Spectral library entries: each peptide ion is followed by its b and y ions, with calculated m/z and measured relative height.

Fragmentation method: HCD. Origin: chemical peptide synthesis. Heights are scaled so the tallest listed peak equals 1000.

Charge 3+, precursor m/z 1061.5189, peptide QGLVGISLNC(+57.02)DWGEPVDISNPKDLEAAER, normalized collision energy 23
• 175.119 — 205 = y1+;
• 186.087 — 117 = b2+;
• 299.171 — 953 = b3+;
• 398.240 — 466 = b4+;
• 446.236 — 143 = y4+;
• 455.261 — 300 = b5+;
• 514.772 — 209 = y9++;
• 568.345 — 501 = b6+;
• 615.310 — 254 = y11++;
• 655.377 — 189 = b7+;
• 671.852 — 234 = y12++;
• 729.365 — 255 = y13++;
• 768.461 — 118 = b8+;
• 827.426 — 861 = y15++;
• 891.947 — 115 = y16++;
• 920.458 — 535 = y17++;
• 1013.497 — 378 = y18++;
• 1028.537 — 203 = y9+;
• 1042.535 — 251 = b10+;
• 1071.011 — 174 = y19++;
• 1151.026 — 219 = y20++;
• 1208.048 — 626 = y21++;
• 1264.590 — 334 = y22++;
• 1308.106 — 1000 = y23++;
• 1343.641 — 225 = b12+;
• 1393.159 — 283 = y25++;
• 1442.693 — 136 = y26++

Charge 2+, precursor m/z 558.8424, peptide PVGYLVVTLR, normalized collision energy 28
• 175.119 — 91 = y1+;
• 197.128 — 369 = b2+;
• 254.150 — 151 = b3+;
• 417.213 — 178 = b4+;
• 488.319 — 156 = y4+;
• 587.388 — 271 = y5+;
• 629.366 — 40 = b6+;
• 700.472 — 305 = y6+;
• 863.535 — 120 = y7+;
• 920.556 — 1000 = y8+;
• 1019.625 — 156 = y9+

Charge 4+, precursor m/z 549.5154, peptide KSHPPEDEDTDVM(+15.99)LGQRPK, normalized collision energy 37
• 147.113 — 153 = y1+;
• 216.134 — 118 = b2+;
• 226.119 — 36 = b6+++;
• 244.166 — 139 = y2+;
• 293.177 — 38 = y5++;
• 349.719 — 36 = y6++;
• 353.193 — 315 = b3+;
• 396.188 — 55 = b7++;
• 400.267 — 57 = y3+;
• 423.237 — 119 = y7++;
• 450.246 — 46 = b4+;
• 460.709 — 34 = b8++;
• 472.771 — 76 = y8++;
• 518.223 — 89 = b9++;
• 528.325 — 157 = y4+;
• 568.746 — 81 = b10++;
• 580.808 — 41 = y10++;
• 585.347 — 1000 = y5+;
• 626.260 — 501 = b11++;
• 651.299 — 220 = b17+++;
• 675.794 — 149 = b12++;
• 698.431 — 801 = y6+;
• 791.368 — 36 = b7+;
• 845.466 — 153 = y7+;
• 873.404 — 44 = y15++;
• 921.931 — 52 = y16++;
• 1251.512 — 63 = b11+

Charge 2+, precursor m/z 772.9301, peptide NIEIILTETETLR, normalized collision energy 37
• 175.119 — 287 = y1+;
• 228.134 — 1000 = b2+;
• 288.203 — 29 = y2+;
• 357.177 — 852 = b3+;
• 389.251 — 116 = y3+;
• 470.261 — 231 = b4+;
• 518.293 — 74 = y4+;
• 583.345 — 34 = b5+;
• 619.341 — 229 = y5+;
• 748.384 — 225 = y6+;
• 849.431 — 542 = y7+;
• 962.515 — 690 = y8+;
• 1075.599 — 663 = y9+;
• 1188.683 — 321 = y10+;
• 1257.657 — 109 = b11+;
• 1317.726 — 340 = y11+

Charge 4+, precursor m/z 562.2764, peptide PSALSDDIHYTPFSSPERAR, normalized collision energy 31
• 175.119 — 141 = y1+;
• 185.092 — 263 = b2+;
• 201.632 — 28 = y3++;
• 256.129 — 202 = b3+;
• 314.680 — 47 = y5++;
• 369.213 — 86 = b4+;
• 401.712 — 28 = y7++;
• 456.245 — 92 = b5+;
• 468.725 — 187 = b9++;
• 475.246 — 28 = y8++;
• 483.241 — 486 = y12+++;
• 520.935 — 417 = y13+++;
• 523.773 — 468 = y9++;
• 531.300 — 39 = y4+;
• 559.278 — 86 = y14+++;
• 571.272 — 74 = b6+;
• 574.296 — 495 = y10++;
• 597.620 — 89 = y15+++;
• 600.780 — 54 = b11++;
• 626.631 — 540 = y16+++;
• 649.307 — 95 = b12++;
• 655.828 — 1000 = y11++;
• 664.325 — 469 = y17+++;
• 686.299 — 228 = b7+;
• 688.004 — 535 = y18+++;
• 717.015 — 947 = y19+++;
• 724.357 — 475 = y12++;
• 780.900 — 98 = y13++;
• 799.383 — 59 = b8+;
• 838.413 — 131 = y14++;
• 895.926 — 135 = y15++;
• 939.442 — 353 = y16++;
• 995.984 — 92 = y17++

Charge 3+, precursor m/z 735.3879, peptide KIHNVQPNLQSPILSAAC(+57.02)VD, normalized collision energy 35
• 134.045 — 172 = y1+;
• 233.113 — 780 = y2+;
• 242.186 — 47 = b2+;
• 360.711 — 140 = b6++;
• 379.245 — 191 = b3+;
• 393.144 — 139 = y3+;
• 409.238 — 150 = b7++;
• 466.259 — 209 = b8++;
• 493.288 — 88 = b4+;
• 522.801 — 277 = b9++;
• 586.830 — 288 = b10++;
• 592.357 — 403 = b5+;
• 630.346 — 804 = b11++;
• 678.873 — 483 = b12++;
• 720.415 — 905 = b6+;
• 735.415 — 1000 = b13++;
• 791.957 — 246 = b14++;
• 817.468 — 86 = b7+;
• 835.473 — 131 = b15++;
• 870.991 — 47 = b16++;
• 906.510 — 96 = b17++;
• 931.511 — 192 = b8+;
• 1044.595 — 260 = b9+;
• 1172.653 — 331 = b10+;
• 1259.686 — 376 = b11+;
• 1469.822 — 64 = b13+

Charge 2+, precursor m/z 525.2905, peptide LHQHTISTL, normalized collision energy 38
• 132.102 — 494 = y1+;
• 233.150 — 709 = y2+;
• 251.150 — 1000 = b2+;
• 258.638 — 198 = b4++;
• 309.161 — 793 = b5++;
• 320.182 — 70 = y3+;
• 365.703 — 133 = b6++;
• 379.209 — 684 = b3+;
• 400.219 — 433 = y7++;
• 409.219 — 140 = b7++;
• 459.743 — 35 = b8++;
• 468.749 — 20 = y8++;
• 516.268 — 409 = b4+;
• 617.315 — 500 = b5+;
• 671.372 — 24 = y6+;
• 730.399 — 98 = b6+;
• 799.431 — 150 = y7+;
• 817.432 — 39 = b7+;
• 918.479 — 17 = b8+;
• 936.490 — 18 = y8+

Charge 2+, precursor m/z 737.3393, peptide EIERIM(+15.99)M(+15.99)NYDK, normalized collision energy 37
• 147.113 — 1000 = y1+;
• 262.140 — 794 = y2+;
• 425.203 — 395 = y3+;
• 528.278 — 361 = b4+;
• 641.362 — 136 = b5+;
• 1049.475 — 137 = b8+

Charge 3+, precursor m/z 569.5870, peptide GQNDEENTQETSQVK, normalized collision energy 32
• 147.113 — 364 = y1+;
• 186.087 — 1000 = b2+;
• 246.181 — 285 = y2+;
• 562.320 — 224 = y5+;
• 691.362 — 351 = y6+;
• 819.421 — 146 = y7+

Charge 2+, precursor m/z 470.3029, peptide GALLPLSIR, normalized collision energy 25
• 129.066 — 14 = b2+;
• 175.119 — 40 = y1+;
• 242.150 — 524 = b3+;
• 288.203 — 29 = y2+;
• 293.190 — 169 = y5++;
• 349.732 — 50 = y6++;
• 355.234 — 89 = b4+;
• 375.235 — 41 = y3+;
• 452.287 — 29 = b5+;
• 488.319 — 15 = y4+;
• 585.372 — 1000 = y5+;
• 698.456 — 115 = y6+;
• 811.540 — 31 = y7+

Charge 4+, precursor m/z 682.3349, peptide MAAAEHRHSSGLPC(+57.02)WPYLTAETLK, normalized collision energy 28
• 147.113 — 44 = y1+;
• 203.085 — 14 = b2+;
• 260.197 — 16 = y2+;
• 274.122 — 17 = b3+;
• 345.159 — 15 = b4+;
• 449.219 — 18 = b13+++;
• 490.287 — 31 = y4+;
• 502.563 — 16 = b14+++;
• 518.290 — 514 = y9++;
• 561.324 — 56 = y5+;
• 564.589 — 28 = b15+++;
• 568.257 — 51 = b11++;
• 611.329 — 77 = y10++;
• 624.799 — 480 = b12++;
• 662.372 — 263 = y6+;
• 673.325 — 116 = b13++;
• 753.340 — 1000 = b14++;
• 775.456 — 330 = y7+;
• 846.380 — 381 = b15++;
• 904.421 — 26 = b8+;
• 938.519 — 187 = y8+;
• 976.438 — 50 = b17++;
• 1035.572 — 536 = y9+;
• 1221.651 — 28 = y10+;
• 1248.590 — 44 = b12+

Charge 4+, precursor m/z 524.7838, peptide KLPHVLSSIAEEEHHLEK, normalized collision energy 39
• 147.113 — 1000 = y1+;
• 238.653 — 214 = b4++;
• 242.186 — 104 = b2+;
• 276.155 — 108 = y2+;
• 389.239 — 83 = y3+;
• 476.298 — 404 = b4+;
• 524.279 — 927 = b14+++;
• 525.746 — 73 = y8++;
• 526.298 — 323 = y4+;
• 561.265 — 246 = y9++;
• 575.366 — 90 = b5+;
• 617.807 — 94 = y10++;
• 663.357 — 263 = y5+;
• 704.839 — 107 = y12++;
• 792.400 — 201 = y6+;
• 921.442 — 154 = y7+;
• 1050.485 — 165 = y8+;
• 1121.522 — 296 = y9+

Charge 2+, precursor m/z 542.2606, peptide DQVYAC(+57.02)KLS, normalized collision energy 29
• 106.050 — 46 = y1+;
• 219.134 — 35 = y2+;
• 244.093 — 1000 = b2+;
• 343.161 — 242 = b3+;
• 347.229 — 99 = y3+;
• 371.184 — 16 = y6++;
• 420.718 — 16 = y7++;
• 433.197 — 11 = b7++;
• 506.225 — 28 = b4+;
• 507.260 — 120 = y4+;
• 577.262 — 24 = b5+;
• 578.297 — 187 = y5+;
• 737.292 — 24 = b6+;
• 741.360 — 418 = y6+;
• 840.428 — 226 = y7+;
• 865.387 — 16 = b7+;
• 978.471 — 21 = b8+

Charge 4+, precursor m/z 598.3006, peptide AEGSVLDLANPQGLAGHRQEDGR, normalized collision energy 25
• 201.087 — 182 = b2+;
• 232.140 — 57 = y2+;
• 258.108 — 36 = b3+;
• 345.140 — 34 = b4+;
• 380.195 — 7 = y10+++;
• 444.209 — 38 = b5+;
• 474.240 — 394 = y13+++;
• 477.729 — 14 = y8++;
• 512.254 — 78 = y14+++;
• 513.247 — 39 = y9++;
• 535.933 — 33 = y15+++;
• 557.293 — 21 = b6+;
• 569.789 — 26 = y10++;
• 573.628 — 52 = y16+++;
• 598.300 — 1000 = y11++;
• 611.970 — 64 = y17+++;
• 649.665 — 144 = y18+++;
• 662.329 — 48 = y12++;
• 672.320 — 44 = b7+;
• 682.687 — 44 = y19+++;
• 710.856 — 554 = y13++;
• 711.698 — 27 = y20+++;
• 730.705 — 120 = y21+++;
• 767.877 — 172 = y14++;
• 785.404 — 36 = b8+;
• 803.396 — 139 = y15++;
• 856.441 — 29 = b9+;
• 859.938 — 40 = y16++;
• 917.451 — 105 = y17++;
• 970.484 — 21 = b10+;
• 973.993 — 34 = y18++